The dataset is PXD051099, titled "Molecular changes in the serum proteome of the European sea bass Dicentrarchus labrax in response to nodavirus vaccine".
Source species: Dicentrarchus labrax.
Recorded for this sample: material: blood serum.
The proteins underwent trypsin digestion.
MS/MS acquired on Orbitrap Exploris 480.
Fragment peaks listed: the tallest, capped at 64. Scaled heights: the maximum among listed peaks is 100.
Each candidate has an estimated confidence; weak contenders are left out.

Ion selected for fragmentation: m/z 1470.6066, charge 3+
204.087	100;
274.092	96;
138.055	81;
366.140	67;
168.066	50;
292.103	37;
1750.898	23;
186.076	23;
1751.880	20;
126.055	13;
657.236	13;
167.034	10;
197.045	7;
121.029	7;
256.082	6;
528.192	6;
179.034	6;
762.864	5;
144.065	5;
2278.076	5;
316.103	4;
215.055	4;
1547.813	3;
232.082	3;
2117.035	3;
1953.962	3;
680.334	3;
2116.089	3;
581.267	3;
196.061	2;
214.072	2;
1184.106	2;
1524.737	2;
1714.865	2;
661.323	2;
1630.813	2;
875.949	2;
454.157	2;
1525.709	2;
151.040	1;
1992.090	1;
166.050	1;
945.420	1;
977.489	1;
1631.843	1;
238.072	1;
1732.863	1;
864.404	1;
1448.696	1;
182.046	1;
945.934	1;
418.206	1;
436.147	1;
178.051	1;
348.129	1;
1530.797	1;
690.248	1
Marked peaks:
* 418.21 = y3 +NER
* 581.27 = y4 +Y
* 680.33 = y5 +V
* 661.32 = y11 2+
* 977.49 = y8-H2O
* 138.06 = HexNAc fragment oxonium
* 144.07 = HexNAc fragment oxonium
* 168.07 = HexNAc-2H2O oxonium
* 186.08 = HexNAc-H2O oxonium
* 204.09 = HexNAc oxonium
* 274.09 = NeuAc-H2O oxonium
* 292.10 = NeuAc oxonium
* 366.14 = HexHexNAc oxonium
* 528.19 = Hex2HexNAc oxonium
* 657.24 = HexHexNAcNeuAc oxonium
* 875.95 = Y1 2+
* 1547.81 = Y0
* 1750.90 = Y1
* 1953.96 = Y2
* 2278.08 = Y4
Ranked matches:
1. LLPDN[Glycan:HexNAc5Hex6NeuAc3]TTIVYNER selected as M+1 90%
Modified residues: an N-glycan of composition HexNAc5Hex6NeuAc3 on N5 | Monoisotopic mass: 4407.7992 Da | Share of listed intensity explained: 81% | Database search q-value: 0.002 | Protein: Saxitoxin and tetrodotoxin-binding protein 1 (A0A8C4IPC3) | Precursor neutral mass: 4408.798 Da (M+1 peak) | Stretches of unproven order: P3-I8, N11-R13